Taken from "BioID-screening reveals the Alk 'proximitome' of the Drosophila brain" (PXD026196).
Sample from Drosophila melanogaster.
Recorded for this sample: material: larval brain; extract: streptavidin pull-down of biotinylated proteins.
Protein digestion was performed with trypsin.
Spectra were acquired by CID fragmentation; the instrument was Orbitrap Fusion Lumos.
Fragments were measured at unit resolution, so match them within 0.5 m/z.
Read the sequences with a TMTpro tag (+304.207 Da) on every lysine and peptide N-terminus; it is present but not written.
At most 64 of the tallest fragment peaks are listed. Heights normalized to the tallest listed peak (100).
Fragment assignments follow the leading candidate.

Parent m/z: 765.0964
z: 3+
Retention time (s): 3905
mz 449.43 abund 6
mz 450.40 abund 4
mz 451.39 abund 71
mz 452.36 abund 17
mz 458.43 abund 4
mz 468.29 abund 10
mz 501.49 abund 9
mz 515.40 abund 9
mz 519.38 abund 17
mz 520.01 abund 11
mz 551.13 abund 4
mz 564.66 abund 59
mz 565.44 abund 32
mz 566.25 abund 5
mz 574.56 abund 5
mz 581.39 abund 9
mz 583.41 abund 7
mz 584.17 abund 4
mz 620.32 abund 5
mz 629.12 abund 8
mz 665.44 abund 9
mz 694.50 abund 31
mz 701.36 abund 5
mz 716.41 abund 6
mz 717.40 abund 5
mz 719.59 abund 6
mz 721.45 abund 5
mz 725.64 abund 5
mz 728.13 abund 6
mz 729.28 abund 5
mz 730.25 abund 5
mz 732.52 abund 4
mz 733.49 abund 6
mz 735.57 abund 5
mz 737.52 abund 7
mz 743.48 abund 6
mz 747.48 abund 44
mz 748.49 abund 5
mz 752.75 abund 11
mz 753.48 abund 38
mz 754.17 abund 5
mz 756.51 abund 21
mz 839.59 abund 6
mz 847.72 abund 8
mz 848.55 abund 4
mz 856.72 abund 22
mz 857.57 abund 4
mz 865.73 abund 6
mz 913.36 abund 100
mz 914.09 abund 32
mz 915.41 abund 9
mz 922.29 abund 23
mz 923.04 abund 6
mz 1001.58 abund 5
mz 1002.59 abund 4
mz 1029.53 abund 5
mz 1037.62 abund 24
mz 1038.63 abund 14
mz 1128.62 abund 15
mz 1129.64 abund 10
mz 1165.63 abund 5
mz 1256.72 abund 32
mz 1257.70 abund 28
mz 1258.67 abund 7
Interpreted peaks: 451.39: y1; 452.36: y1 iso1; 468.29: b1; 515.40: b6++; 519.38: y7++; 564.66: b7++ or y2; 583.41: y8++; 629.12: b8++; 665.44: y3; 725.64: y11++; 735.57: y4-NH3; 743.48: b3; 839.59: y5; 856.72: b13-H2O++; 913.36: y14++ or b14-H2O++; 915.41: b5; 922.29: b14++; 1001.58: a6; 1029.53: b6; 1037.62: y7; 1038.63: y7 iso1; 1128.62: b7; 1129.64: b7 iso1; 1165.63: y8; 1256.72: b8; 1257.70: b8 iso1
Best match: YQFTANVQPTSSTIK (prob. 99%)
Modified residues: only the fixed ones
Elemental formula: C91[13C]14H167N21[15N]4O31
Error: +2.7 ppm
Organism: Drosophila melanogaster